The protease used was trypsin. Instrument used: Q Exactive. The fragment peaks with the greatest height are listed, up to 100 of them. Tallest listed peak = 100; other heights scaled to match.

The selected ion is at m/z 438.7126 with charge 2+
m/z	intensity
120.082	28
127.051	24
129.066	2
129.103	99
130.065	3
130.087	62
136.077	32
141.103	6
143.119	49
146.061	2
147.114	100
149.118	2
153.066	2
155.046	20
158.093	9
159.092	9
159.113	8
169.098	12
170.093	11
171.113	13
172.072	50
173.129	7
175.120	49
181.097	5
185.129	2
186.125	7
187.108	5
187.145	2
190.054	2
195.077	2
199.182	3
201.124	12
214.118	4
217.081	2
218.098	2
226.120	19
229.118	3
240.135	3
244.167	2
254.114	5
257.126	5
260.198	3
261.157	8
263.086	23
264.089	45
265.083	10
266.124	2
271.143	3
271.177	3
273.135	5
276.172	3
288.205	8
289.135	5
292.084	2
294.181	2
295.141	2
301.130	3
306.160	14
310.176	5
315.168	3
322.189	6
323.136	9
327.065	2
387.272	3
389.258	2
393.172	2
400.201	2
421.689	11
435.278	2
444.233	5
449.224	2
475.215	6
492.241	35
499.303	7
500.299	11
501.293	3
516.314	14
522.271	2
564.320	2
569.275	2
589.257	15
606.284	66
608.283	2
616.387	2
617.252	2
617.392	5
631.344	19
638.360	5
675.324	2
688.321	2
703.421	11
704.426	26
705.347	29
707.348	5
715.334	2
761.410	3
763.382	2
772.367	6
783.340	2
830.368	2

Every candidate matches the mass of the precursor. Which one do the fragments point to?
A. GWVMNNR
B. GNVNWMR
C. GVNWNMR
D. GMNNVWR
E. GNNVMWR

Answer: B
The number of matched b and y ions is 1 for A, 7 for B, 4 for C, 1 for D and 4 for E.

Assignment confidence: 0.99
Labelled peaks:
| m/z | ion |
|---|---|
| 606.284 | y4 |
| 172.072 | b2 |
| 175.120 | y1 |
| 492.241 | y3 |
| 705.347 | y5 |
| 155.046 | b2-NH3 |
| 589.257 | y4-NH3 |
| 306.160 | y2 |
| 159.092 | immonium W |
| 158.093 | y1-NH3 |
| 475.215 | y3-NH3 |
| 289.135 | y2-NH3 |
| 254.114 | b3-NH3 |
| 271.143 | b3 |
| 688.321 | y5-NH3 |
| 400.201 | int(VNW) |